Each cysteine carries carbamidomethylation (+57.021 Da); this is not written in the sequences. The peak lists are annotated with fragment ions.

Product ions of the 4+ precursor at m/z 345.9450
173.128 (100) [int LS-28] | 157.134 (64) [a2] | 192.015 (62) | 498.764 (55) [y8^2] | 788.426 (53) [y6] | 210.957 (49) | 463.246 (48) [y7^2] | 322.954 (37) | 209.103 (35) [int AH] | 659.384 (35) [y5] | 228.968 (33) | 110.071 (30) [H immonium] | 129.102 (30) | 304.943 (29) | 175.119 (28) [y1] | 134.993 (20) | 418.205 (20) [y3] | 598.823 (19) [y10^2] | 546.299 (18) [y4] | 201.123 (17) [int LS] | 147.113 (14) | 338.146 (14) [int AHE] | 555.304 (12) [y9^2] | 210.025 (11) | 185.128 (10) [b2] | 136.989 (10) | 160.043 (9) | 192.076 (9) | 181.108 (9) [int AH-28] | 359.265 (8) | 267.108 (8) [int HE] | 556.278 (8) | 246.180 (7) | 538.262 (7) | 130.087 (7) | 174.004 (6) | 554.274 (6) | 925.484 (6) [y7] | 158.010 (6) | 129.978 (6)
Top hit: ALSLAHELKQDR
Confidence: confident
Formula: C59H101N19O19; Share of listed intensity explained: 61%; Cleavages seen: 9 of 11; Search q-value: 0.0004; From protein: DNA polymerase alpha-binding protein (CTF4, Q01454); Organism: Saccharomyces cerevisiae; Order not shown by the fragments: A1-L2, Q10-D11

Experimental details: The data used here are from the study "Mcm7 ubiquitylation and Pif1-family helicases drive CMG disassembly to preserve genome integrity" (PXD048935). Taxon: Saccharomyces cerevisiae. Experimental condition: strain: W303 background; material: cell extract immunoprecipitate; time: mid S-phase; extract: IgG immunoprecipitation, gel lane cut into 40 slices. The digest was prepared with trypsin. Which instrument? Orbitrap Exploris 480.